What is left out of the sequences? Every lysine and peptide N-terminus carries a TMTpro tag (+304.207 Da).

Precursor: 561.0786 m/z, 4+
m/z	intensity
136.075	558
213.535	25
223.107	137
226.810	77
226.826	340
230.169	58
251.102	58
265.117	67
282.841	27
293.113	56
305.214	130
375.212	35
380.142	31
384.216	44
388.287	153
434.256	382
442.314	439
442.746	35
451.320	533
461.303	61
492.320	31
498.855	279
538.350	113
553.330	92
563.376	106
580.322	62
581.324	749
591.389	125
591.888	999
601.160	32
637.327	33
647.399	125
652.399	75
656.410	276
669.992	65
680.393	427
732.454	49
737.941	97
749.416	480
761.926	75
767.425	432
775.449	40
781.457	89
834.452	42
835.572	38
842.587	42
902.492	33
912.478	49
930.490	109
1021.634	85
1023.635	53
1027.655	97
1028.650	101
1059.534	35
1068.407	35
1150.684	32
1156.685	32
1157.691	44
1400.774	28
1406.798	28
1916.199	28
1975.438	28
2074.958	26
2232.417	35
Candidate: EFVSYEGELKK
Confidence in the match: very high
Formula: C85[13C]21H168N16[15N]6O29
Error: -0.9 ppm
Intensity explained: 75%
Cleavages seen: 10 of 10
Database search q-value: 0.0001
Order not fixed by the main ion series: none
Peak assignments:
136.075	558	immonium Y
213.535	25	none
223.107	137	SY-CO internal
226.810	77	none
226.826	340	none
230.169	58	none
251.102	58	SY internal
265.117	67	YE-CO internal
282.841	27	none
293.113	56	YE internal
305.214	130	whole tag
375.212	35	none
380.142	31	none
384.216	44	none
388.287	153	none
434.256	382	b1
442.314	439	y2++
442.746	35	none
451.320	533	y1
461.303	61	none
492.320	31	none
498.855	279	y3++
538.350	113	none
553.330	92	a2
563.376	106	y4++
580.322	62	none
581.324	749	b2
591.389	125	none
591.888	999	y5++
601.160	32	none
637.327	33	none
647.399	125	y6-H2O++
652.399	75	a3
656.410	276	y6++
669.992	65	none
680.393	427	b3
732.454	49	GELK internal
737.941	97	y7++
749.416	480	b4-H2O
761.926	75	none
767.425	432	b4
775.449	40	none
781.457	89	y8++
834.452	42	none
835.572	38	none
842.587	42	none
902.492	33	a5
912.478	49	b5-H2O
930.490	109	b5
1021.634	85	none
1023.635	53	none
1027.655	97	none
1028.650	101	none
1059.534	35	b6
1068.407	35	none
1150.684	32	none
1156.685	32	none
1157.691	44	none
1400.774	28	none
1406.798	28	none
1916.199	28	none
1975.438	28	none
2074.958	26	none
2232.417	35	none

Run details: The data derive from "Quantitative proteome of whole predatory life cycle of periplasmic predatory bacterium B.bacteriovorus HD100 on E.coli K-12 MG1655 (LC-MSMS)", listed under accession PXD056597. The material is from Bdellovibrio bacteriovorus HD100. Sample details: strain: HD100 and K-12 MG1655; material: cell pellet; genotype: wild type; medium: Ca/HEPES buffer. The proteins had been digested by trypsin. MS used: Orbitrap Fusion Lumos.